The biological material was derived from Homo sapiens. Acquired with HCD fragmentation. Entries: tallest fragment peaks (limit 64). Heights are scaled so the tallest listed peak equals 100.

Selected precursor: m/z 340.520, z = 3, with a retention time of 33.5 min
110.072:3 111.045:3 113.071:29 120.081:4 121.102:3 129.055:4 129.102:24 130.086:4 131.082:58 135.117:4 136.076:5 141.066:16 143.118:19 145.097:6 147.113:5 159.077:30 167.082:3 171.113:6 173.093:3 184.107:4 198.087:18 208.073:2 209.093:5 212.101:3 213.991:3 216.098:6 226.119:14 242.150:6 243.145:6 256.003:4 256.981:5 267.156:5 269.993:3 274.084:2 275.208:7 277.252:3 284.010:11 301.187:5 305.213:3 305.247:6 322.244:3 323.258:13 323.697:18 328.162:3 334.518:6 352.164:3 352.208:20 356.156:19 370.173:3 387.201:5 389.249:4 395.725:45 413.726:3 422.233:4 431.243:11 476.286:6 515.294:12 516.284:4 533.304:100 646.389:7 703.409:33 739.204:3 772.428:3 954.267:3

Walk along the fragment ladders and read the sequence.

The precursor m/z of 340.520 at charge 3+ translates to a neutral mass of 1018.538 Da.

y-ion series, C-terminus onward, starting at 19.018 (water plus a proton):
y1 147.113: +128.095 = K
y2 275.208: +128.095 = K
y3 389.249: +114.041 = N
y4 476.286: +87.037 = S
y5 533.304: +57.018 = G
y6 646.389: +113.085 = L/I
y7 703.409: +57.020 = G
The gap from the last y ion to the whole peptide (MH+) is 316.14, which corresponds to a gap (could be C(+57.02) + R, in either order)

The steps fix {316.14}GLGSNKK, where a mass stands for residues that they leave open. Mass does not tell L from I, so L stands for either.

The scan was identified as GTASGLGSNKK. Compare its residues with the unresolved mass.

The gap of 316.14 is GTAS, calculated 316.138.
Whole peptide: calculated 1018.541 Da, measured 1018.538.

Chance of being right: 99%
Marked peaks:
147.113 y(1)
275.208 y(2)
389.249 y(3)
476.286 y(4)
533.304 y(5)
267.156 y(5)++
646.389 y(6)
323.697 y(6)++
703.409 y(7)
352.208 y(7)++
395.725 y(8)++
431.243 y(9)++
159.077 b(2)
129.102 y(1)-H2O
130.086 y(1)-NH3
515.294 y(5)-H2O
516.284 y(5)-NH3
772.428 y(8)-H2O
141.066 b(2)-H2O
212.101 b(3)-H2O
356.156 b(5)-H2O
131.082 a(2)
334.518 parent-H2O+++
143.118 int(GL-CO)
145.097 int(TA-CO)
171.113 int(GL)
173.093 int(TA)
198.087 int(ASG-H2O)
216.098 int(ASG)
243.145 int(NK)
387.201 int(GSNK)